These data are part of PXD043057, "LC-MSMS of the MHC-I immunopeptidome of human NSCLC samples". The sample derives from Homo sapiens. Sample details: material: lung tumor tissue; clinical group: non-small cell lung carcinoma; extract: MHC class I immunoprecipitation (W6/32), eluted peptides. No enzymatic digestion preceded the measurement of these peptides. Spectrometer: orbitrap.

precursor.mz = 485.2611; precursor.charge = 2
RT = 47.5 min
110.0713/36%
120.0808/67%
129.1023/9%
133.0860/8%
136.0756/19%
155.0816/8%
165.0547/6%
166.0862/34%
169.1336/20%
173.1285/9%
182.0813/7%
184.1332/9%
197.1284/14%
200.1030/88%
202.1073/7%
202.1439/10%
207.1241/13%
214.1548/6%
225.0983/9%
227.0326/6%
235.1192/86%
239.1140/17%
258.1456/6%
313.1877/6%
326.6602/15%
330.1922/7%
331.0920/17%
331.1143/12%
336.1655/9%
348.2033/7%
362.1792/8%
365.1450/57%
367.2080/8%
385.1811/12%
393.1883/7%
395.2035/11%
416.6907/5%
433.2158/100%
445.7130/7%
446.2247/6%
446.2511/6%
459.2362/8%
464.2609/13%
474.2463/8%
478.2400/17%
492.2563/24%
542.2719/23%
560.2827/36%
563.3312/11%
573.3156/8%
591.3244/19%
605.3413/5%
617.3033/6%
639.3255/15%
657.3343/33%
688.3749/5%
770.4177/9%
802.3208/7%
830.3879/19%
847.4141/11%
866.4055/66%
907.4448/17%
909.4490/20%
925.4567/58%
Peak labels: y1 166.0862; y5 560.2827; y6 657.3343; y7 770.4177; b2 200.1030; b3 313.1877; y5-H2O 542.2719; y6-H2O 639.3255; internal-TGV 258.1456; internal-PHT 336.1655; internal-LPH 348.2033; internal-PHTG 393.1883; internal-HTGV 395.2035; internal-PHTGV 492.2563; imm(H) 110.0713; imm(F) 120.0808
Peptide call: AQLPHTGVF - secure
PTMs: none | Elemental formula: C45H68N12O12 | Precursor mass error: -0.3 ppm | Matched intensity: 33% | Cleavages seen: 4 of 8 | From protein: Macrosialin (CD68, P34810) | Protein positions: 300-308 | Neutral mass: 968.508 Da